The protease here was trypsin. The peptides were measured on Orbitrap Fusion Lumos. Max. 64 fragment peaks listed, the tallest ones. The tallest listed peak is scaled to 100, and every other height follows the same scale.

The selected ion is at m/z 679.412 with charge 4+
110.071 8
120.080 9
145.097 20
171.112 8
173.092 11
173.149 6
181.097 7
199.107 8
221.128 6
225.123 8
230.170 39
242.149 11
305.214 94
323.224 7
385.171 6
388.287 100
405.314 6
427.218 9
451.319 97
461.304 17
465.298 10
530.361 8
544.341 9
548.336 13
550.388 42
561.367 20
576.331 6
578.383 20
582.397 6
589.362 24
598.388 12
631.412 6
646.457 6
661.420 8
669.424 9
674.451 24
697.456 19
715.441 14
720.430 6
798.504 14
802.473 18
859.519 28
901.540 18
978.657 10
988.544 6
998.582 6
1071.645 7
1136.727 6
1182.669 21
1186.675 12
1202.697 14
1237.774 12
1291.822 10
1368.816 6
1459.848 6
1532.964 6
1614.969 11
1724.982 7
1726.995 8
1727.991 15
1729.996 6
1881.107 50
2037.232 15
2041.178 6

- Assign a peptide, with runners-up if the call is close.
  1. IQK[+304.2071]PTLDK[+304.2071]PSAETFVK[+304.2071] 0.99

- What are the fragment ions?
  {"y(1)": 451.32, "y(2)": 550.39, "y(3)": 697.46, "y(4)": 798.50, "y(6)": 998.58, "y(8)": 1182.67, "y(9)": 1614.97, "y(10)": 1730.00, "y(13)": 2041.18, "b(2)": 242.15, "b(3)": 674.45, "b(8)": 1532.96, "b(2)-NH3": 225.12, "a(3)": 646.46, "int. PSAE": 385.17, "int. PTLD": 427.22, "int. K[+304.2071]PT": 631.41, "int. LDK[+304.2071]": 661.42, "int. PTLDK[+304.2071]": 859.52, "imm. F": 120.08, "intact tag": 305.21}

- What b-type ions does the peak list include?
  b2, b3 and b8.

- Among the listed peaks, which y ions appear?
  y1, y2, y3, y4, y6, y8, y9, y10 and y13.

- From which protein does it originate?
  Very-long-chain 3-oxoacyl-CoA reductase (Hsd17b12, O70503), residues 242 to 257.